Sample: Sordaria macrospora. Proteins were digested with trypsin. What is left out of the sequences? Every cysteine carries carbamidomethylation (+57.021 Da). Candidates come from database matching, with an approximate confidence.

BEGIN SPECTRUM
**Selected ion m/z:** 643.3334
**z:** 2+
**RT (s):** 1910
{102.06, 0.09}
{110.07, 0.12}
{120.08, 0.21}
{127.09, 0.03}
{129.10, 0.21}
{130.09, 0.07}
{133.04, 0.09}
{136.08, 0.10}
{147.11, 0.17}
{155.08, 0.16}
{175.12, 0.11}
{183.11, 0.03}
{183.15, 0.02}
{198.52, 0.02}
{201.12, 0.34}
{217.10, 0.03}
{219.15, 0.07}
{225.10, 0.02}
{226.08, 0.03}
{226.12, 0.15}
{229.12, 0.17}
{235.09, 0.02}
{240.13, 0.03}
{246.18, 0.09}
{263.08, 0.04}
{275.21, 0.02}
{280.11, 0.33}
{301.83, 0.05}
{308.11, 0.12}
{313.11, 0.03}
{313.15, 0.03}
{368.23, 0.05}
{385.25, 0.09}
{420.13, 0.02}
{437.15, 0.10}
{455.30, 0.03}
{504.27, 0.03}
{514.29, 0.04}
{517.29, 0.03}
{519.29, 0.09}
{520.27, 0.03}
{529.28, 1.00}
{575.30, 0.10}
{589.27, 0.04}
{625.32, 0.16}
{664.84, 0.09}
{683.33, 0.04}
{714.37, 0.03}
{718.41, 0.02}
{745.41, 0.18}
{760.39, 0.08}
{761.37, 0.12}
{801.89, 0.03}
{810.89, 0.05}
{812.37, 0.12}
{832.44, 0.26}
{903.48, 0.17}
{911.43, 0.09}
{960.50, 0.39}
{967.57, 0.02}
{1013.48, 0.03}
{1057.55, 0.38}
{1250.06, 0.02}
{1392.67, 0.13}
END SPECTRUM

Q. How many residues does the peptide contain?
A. Peptide length = 13 residues.

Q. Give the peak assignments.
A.
E immonium	102.06
int(PG-CO)	127.09
y1-H2O+	129.10
y1-NH3+	130.09
y1+	147.11
int(PG)	155.08
a2+	201.12
int(PGA)	226.12
b2+	229.12
y2+	246.18
int(PGAS)	313.15
y4+	504.27
y11-H2O++	520.27
y11++	529.28
y5+	575.30
y7+	745.41
y8+	832.44
y9+	903.48
b10+	911.43
y10+	960.50
y11+	1057.55

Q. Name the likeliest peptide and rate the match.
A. VEPGASGLAEEVK
Est. probability: 99%

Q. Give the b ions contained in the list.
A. b2 and b10.

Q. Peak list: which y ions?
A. y1, y2, y4, y5, y7, y8, y9, y10 and y11.

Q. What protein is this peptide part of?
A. Uncharacterized protein (SMACR_06292, A0A8S8ZWH9), residues 257 to 269.

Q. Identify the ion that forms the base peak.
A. The peak at m/z 529.28 is the ion y11++, which here means the last 11 residues (PGASGLAEEVK), charge 2+.